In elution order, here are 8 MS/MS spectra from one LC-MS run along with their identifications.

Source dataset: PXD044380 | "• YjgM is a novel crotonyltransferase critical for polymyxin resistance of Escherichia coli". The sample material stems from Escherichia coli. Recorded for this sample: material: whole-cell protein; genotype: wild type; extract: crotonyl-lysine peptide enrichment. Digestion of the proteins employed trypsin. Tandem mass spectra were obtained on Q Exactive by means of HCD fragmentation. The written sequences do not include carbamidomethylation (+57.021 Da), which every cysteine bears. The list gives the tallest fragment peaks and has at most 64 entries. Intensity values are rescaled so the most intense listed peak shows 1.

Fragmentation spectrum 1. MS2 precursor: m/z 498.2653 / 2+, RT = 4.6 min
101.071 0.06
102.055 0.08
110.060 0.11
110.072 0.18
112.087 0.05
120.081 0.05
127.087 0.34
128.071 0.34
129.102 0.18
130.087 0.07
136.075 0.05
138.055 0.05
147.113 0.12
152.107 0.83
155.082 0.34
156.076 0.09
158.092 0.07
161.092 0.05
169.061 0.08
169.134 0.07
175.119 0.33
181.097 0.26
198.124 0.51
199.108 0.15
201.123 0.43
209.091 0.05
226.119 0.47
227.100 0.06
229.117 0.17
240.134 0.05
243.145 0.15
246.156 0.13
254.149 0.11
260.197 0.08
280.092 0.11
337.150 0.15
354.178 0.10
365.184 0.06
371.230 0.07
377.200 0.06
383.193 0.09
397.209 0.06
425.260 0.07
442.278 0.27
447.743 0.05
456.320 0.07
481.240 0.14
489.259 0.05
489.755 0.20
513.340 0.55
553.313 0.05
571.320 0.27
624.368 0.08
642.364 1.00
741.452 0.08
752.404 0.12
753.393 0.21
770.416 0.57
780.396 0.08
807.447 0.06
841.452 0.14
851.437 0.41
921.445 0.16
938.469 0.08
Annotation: {"102.055": "imm(E)", "110.072": "imm(H)", "112.087": "imm(R-NH3)", "158.092": "y1-NH3", "161.092": "a2", "175.119": "y1", "425.260": "y3", "447.743": "y7(2+)", "489.259": "p-H2O(2+)", "489.755": "p-NH3(2+)", "807.447": "y6"}
What it could be:
1. TSGEK(cr)HLR: good
Matched intensity: 10%

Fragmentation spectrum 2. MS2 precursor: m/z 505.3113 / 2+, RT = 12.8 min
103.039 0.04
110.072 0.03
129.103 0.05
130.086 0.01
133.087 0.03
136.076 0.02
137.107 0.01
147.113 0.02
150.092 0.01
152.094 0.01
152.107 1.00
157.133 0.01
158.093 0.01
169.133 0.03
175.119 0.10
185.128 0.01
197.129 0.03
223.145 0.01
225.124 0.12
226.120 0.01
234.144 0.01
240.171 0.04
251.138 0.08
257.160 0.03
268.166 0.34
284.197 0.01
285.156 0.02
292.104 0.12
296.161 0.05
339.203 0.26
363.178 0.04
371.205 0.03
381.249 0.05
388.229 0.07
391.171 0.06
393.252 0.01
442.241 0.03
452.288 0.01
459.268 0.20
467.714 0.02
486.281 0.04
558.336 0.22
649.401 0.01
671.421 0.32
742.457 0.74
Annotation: {"157.133": "int(AI-CO)", "158.093": "y1-NH3", "169.133": "a1", "175.119": "y1", "185.128": "int(AI)", "240.171": "a2", "251.138": "b2-NH3", "268.166": "b2", "339.203": "b3", "671.421": "y7", "742.457": "y8"}
What it could be:
1. K(cr)AAVAAAIAR: good
Matched intensity: 44%

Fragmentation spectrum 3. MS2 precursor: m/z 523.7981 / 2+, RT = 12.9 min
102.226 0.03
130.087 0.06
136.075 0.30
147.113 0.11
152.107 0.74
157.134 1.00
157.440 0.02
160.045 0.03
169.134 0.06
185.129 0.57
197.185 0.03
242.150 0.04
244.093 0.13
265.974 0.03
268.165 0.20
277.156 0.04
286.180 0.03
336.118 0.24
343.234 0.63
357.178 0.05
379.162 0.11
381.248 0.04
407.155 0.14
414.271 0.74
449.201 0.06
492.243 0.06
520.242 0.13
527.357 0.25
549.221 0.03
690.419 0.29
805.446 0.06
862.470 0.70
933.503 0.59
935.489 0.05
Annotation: {"130.087": "y1-NH3", "136.075": "imm(Y)", "147.113": "y1", "157.134": "a2", "185.129": "b2", "242.150": "b3", "244.093": "int(AGD)", "268.165": "int(AK(cr))", "277.156": "int(YI)", "336.118": "int(GDY)", "343.234": "y2", "357.178": "b4", "381.248": "int(IAK(cr))", "407.155": "int(AGDY)", "414.271": "y3", "449.201": "int(GDYI)", "492.243": "a5", "520.242": "b5", "527.357": "y4", "690.419": "y5", "805.446": "y6", "862.470": "y7", "933.503": "y8"}
What it could be:
1. IAGDYIAK(cr)K: firm
Matched intensity: 85%

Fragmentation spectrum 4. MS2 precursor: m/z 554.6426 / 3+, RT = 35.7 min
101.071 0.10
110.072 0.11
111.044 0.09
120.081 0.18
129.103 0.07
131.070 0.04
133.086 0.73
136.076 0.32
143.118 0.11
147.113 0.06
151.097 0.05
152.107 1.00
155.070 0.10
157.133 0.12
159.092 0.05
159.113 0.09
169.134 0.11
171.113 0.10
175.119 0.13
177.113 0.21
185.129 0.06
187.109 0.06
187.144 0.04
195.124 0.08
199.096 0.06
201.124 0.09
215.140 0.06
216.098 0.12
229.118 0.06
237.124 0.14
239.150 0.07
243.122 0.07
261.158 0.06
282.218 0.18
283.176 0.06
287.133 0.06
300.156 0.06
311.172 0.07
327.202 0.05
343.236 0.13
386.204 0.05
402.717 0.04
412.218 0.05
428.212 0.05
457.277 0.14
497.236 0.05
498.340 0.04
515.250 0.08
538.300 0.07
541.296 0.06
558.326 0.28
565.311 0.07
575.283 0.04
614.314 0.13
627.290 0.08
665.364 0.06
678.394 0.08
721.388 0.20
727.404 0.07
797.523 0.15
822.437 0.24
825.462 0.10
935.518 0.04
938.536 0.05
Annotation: {"101.071": "imm(Q)", "129.103": "y1-H2O", "136.076": "imm(Y)", "147.113": "y1", "159.113": "a2", "187.109": "b2", "287.133": "int(SQA)", "300.156": "int(ALD)", "343.236": "y2", "386.204": "b4", "402.717": "y6-H2O(2+)", "412.218": "int(TNK(cr))", "428.212": "int(QALD)", "457.277": "y3", "541.296": "y4-NH3", "558.326": "y4", "575.283": "int(YTNK(cr))", "614.314": "b6", "721.388": "y5", "727.404": "b7", "822.437": "y6", "935.518": "y7"}
What it could be:
1. VSQALDILTYTNK(cr)K: good
Matched intensity: 31%

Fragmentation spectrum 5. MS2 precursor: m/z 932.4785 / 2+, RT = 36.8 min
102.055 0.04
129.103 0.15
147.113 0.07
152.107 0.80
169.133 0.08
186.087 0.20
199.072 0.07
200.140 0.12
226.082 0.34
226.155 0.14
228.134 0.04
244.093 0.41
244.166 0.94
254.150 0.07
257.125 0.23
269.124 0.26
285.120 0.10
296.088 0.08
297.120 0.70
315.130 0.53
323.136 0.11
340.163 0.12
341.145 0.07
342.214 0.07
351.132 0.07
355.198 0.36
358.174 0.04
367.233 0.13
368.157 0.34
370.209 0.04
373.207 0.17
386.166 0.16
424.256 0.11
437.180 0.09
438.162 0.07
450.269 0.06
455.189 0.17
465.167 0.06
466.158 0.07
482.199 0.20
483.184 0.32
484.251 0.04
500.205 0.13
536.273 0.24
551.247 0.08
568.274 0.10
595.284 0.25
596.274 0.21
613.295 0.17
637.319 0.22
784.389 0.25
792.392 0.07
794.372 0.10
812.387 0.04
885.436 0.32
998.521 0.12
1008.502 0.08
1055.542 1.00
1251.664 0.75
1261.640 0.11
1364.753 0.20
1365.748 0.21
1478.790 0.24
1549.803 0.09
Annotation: {"102.055": "a1", "129.103": "y1-H2O", "147.113": "y1", "186.087": "int(NA)", "200.140": "int(NI-CO)", "226.082": "b2-H2O", "226.155": "y2-H2O", "228.134": "int(NI)", "244.093": "b2", "244.166": "y2", "254.150": "int(K(cr)G)", "257.125": "int(NAA)", "297.120": "b3-H2O", "315.130": "b3", "355.198": "y3-H2O", "358.174": "a4", "367.233": "int(IK(cr)G)", "368.157": "b4-H2O", "370.209": "int(AANI)", "373.207": "y3", "386.166": "b4", "424.256": "int(NIK(cr))", "482.199": "b5-H2O", "483.184": "b5-NH3", "536.273": "y4", "595.284": "b6-H2O", "596.274": "b6-NH3", "613.295": "b6", "637.319": "y5", "784.389": "y6", "792.392": "b7-NH3", "885.436": "y7", "998.521": "y8", "1055.542": "y9", "1251.664": "y10", "1364.753": "y11", "1365.748": "y11 iso1", "1478.790": "y12"}
What it could be:
1. ENAANIK(cr)GLTFTYEPK: firm
Matched intensity: 76%

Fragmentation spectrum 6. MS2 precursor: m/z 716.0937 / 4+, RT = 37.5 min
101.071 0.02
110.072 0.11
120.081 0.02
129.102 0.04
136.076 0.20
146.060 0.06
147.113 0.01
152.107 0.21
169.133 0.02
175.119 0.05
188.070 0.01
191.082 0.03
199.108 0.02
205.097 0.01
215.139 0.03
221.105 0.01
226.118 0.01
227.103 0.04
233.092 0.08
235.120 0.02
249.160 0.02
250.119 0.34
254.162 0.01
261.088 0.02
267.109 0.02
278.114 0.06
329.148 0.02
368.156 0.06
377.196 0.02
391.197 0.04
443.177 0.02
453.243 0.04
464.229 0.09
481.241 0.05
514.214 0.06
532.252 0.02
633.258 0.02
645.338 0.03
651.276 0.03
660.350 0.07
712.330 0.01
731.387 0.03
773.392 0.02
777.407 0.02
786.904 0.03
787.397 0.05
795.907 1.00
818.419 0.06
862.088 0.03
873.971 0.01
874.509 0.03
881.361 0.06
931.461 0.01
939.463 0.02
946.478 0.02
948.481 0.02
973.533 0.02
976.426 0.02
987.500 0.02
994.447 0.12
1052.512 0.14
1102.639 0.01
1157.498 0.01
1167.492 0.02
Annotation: {"101.071": "imm(Q)", "110.072": "imm(H)", "136.076": "imm(Y)", "175.119": "y1", "199.108": "int(PE-CO)", "215.139": "int(LT)", "227.103": "int(PE)", "235.120": "int(HP)", "250.119": "a2", "254.162": "int(PR)", "261.088": "b2-NH3", "267.109": "int(EH)", "278.114": "b2", "368.156": "int(TEH)", "377.196": "y3", "391.197": "b3", "464.229": "y4", "481.241": "int(LTEH)", "514.214": "int(PEATD)", "532.252": "int(PRDY)", "645.338": "int(PRDYL)", "660.350": "y5", "731.387": "y6", "773.392": "int(PRDYLQ)", "786.904": "y13-H2O(2+)", "787.397": "y13-NH3(2+)", "795.907": "y13(2+)", "818.419": "y7", "862.088": "y22(3+)", "939.463": "y16(2+)", "946.478": "y8", "1052.512": "y18(2+)"}
What it could be:
1. NYLTEHPEATDPRDYLQSAK(cr)SAMR: firm
Matched intensity: 73%

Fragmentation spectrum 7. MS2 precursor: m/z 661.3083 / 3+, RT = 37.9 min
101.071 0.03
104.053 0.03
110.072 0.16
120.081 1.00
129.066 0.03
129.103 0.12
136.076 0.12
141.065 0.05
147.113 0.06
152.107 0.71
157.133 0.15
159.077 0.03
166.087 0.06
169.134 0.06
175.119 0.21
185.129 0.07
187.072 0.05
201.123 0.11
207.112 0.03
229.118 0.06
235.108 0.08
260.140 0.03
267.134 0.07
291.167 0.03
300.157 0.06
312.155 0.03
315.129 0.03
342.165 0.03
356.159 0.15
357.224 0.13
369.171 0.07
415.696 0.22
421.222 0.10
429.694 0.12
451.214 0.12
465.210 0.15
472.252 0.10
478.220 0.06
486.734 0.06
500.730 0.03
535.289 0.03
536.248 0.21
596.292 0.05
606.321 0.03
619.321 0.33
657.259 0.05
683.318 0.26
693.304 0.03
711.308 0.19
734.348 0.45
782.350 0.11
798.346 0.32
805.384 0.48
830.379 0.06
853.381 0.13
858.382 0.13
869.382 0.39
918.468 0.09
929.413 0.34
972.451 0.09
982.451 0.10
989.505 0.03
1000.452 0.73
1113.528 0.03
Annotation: {"104.053": "imm(M)", "110.072": "imm(H)", "120.081": "imm(F)", "157.133": "int(AI-CO)", "159.077": "int(AD-CO)", "175.119": "y1", "185.129": "int(AI)", "187.072": "int(AD)", "300.157": "int(IAD)", "312.155": "int(K(cr)D)", "342.165": "y5(2+)", "356.159": "b5(2+)", "357.224": "y3-CH4SO", "421.222": "y3", "429.694": "b6(2+)", "465.210": "b7(2+)", "472.252": "y4-CH4SO", "500.730": "b8(2+)", "536.248": "y4", "619.321": "y5-CH4SO", "683.318": "y5", "693.304": "b5-H2O", "711.308": "b5", "734.348": "y6-CH4SO", "798.346": "y6", "805.384": "y7-CH4SO", "830.379": "a6", "858.382": "b6", "869.382": "y7", "918.468": "y8-CH4SO", "929.413": "b7", "972.451": "a8", "989.505": "y9-CH4SO", "1000.452": "b8", "1113.528": "b9"}
What it could be:
1. FK(cr)DHDFAAIADFDM(ox)VR: firm
Matched intensity: 71%

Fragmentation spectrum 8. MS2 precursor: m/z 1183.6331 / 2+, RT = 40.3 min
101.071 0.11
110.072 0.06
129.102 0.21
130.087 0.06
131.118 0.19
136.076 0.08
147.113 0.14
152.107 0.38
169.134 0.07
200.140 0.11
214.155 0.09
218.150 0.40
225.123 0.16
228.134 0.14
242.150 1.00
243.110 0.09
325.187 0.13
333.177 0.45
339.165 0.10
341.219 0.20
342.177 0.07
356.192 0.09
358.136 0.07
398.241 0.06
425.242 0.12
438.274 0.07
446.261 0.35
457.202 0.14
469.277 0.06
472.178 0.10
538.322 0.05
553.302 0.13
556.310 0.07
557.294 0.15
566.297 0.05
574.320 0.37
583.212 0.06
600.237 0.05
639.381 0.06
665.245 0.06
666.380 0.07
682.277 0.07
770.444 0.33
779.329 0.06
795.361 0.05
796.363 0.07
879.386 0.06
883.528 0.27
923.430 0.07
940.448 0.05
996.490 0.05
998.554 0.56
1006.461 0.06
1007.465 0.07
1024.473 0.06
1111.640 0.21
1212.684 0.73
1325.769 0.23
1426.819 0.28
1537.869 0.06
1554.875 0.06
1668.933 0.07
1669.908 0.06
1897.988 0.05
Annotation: {"101.071": "imm(Q)", "129.102": "y1-H2O", "130.087": "y1-NH3", "147.113": "y1", "200.140": "y2-H2O", "214.155": "a2", "218.150": "y2", "225.123": "b2-NH3", "228.134": "int(QV)", "242.150": "b2", "243.110": "int(NQ)", "325.187": "int(K(cr)Q)", "333.177": "y3", "341.219": "b3", "342.177": "int(VGAN)", "356.192": "int(QVGA)", "358.136": "int(DNQ)", "398.241": "b4", "425.242": "int(DLK(cr))", "438.274": "int(LK(cr)Q)", "446.261": "y4", "469.277": "b5", "472.178": "int(NDNQ)", "538.322": "int(IDLK(cr))", "553.302": "int(DLK(cr)Q)", "556.310": "y5-H2O", "557.294": "y5-NH3", "566.297": "b6-NH3", "574.320": "y5", "770.444": "y6", "795.361": "b8-NH3", "883.528": "y7", "923.430": "b9-NH3", "940.448": "b9", "998.554": "y8", "1024.473": "b10-NH3", "1111.640": "y9", "1212.684": "y10", "1325.769": "y11", "1426.819": "y12", "1554.875": "y13", "1668.933": "y14", "1897.988": "y16"}
What it could be:
1. IQVGANDNQTITIDLK(cr)QIDAK: firm
Matched intensity: 81%